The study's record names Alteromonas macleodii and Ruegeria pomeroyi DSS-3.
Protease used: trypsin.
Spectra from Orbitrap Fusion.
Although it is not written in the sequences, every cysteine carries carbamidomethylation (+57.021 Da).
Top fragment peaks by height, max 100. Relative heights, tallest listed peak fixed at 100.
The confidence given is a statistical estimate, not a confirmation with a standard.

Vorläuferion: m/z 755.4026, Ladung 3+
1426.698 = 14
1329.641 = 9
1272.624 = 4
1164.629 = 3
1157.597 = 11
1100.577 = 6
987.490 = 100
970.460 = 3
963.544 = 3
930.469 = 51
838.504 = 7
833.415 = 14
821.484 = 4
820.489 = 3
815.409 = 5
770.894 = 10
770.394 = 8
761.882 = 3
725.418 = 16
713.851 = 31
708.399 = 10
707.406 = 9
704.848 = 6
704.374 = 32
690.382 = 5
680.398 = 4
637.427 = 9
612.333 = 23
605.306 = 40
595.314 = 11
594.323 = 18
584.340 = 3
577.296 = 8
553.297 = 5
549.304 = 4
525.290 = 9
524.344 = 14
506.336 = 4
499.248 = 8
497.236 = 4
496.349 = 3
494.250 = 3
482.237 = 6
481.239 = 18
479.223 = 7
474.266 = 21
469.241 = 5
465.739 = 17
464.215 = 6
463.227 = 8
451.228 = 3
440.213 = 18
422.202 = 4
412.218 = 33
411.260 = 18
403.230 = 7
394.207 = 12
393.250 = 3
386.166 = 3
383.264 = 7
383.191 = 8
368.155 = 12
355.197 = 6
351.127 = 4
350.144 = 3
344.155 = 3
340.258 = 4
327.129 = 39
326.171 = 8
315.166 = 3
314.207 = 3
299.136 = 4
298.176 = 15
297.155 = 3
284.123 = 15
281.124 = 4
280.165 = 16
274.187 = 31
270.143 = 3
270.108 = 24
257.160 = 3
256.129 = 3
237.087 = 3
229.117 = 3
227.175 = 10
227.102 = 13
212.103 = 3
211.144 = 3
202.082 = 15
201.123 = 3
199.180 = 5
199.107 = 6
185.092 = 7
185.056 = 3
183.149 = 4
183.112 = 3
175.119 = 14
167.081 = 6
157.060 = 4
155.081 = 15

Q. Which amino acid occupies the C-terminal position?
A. Arginine, written R.

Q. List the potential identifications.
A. SNPSLLILPGDGIGPEVMAEVR (confident)

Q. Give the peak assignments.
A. 987.49 -> y9 | 930.47 -> y8 | 605.31 -> y5 | 327.13 -> internal PGDG | 412.22 -> internal NPSL | 704.37 -> y6 | 713.85 -> y14 2+ | 274.19 -> y2 | 270.11 -> internal PGD | 612.33 -> b6 | 474.27 -> y4 | 411.26 -> internal PSLL | 594.32 -> b6-H2O | 440.21 -> internal PGDGI | 481.24 -> b5-H2O | 465.74 -> y8 2+ | 280.17 -> internal PSL-H2O | 725.42 -> b7 | 284.12 -> internal GPE | 202.08 -> b2 | 298.18 -> internal PSL | 155.08 -> internal PG | 524.34 -> internal PSLLI | 833.42 -> y7 | 1426.70 -> y14 | 175.12 -> y1 | 227.10 -> internal PE | 368.16 -> b4-H2O | 1157.60 -> y11 | 227.18 -> internal LL | 770.89 -> y15 2+ M+1 | 707.41 -> b7-H2O | 1329.64 -> y13 | 637.43 -> internal PSLLIL | 383.19 -> internal LPGD | 770.39 -> y15 2+ | 326.17 -> internal PEV | 499.25 -> b5 | 403.23 -> y3 | 185.09 -> internal PS | 838.50 -> b8 | 199.11 -> internal PE-CO | 1100.58 -> y10 | 167.08 -> internal PS-H2O | 704.85 -> y14-H2O 2+ | 199.18 -> internal LL-CO | 815.41 -> y7-H2O | 497.24 -> internal PGDGIG | 299.14 -> b3 | 183.15 -> internal LP-CO | 1272.62 -> y12 | 340.26 -> internal LLI | 281.12 -> b3-H2O | 185.06 -> b2-NH3 | 1164.63 -> b12 | 201.12 -> internal SL | 494.25 -> y9 2+ | 386.17 -> b4 | 257.16 -> y2-NH3 | 229.12 -> internal EV | 212.10 -> internal NP | 584.34 -> a6 | 183.11 -> internal SL-H2O | 314.21 -> internal SLL | 211.14 -> internal LP | 761.88 -> y15-NH3 2+ | 970.46 -> y9-NH3 | 820.49 -> b8-H2O

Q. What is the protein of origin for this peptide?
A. 3-isopropylmalate dehydrogenase (leuB, Q5LWZ5, Ruegeria pomeroyi), residues 2 to 23.

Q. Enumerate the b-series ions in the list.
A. b2, b3, b4, b5, b6, b7, b8 and b12.

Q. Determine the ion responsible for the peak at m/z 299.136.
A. m/z 299.136 = b3; the first 3 residues (SNP), charge 1+.

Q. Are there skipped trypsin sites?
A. No missed sites.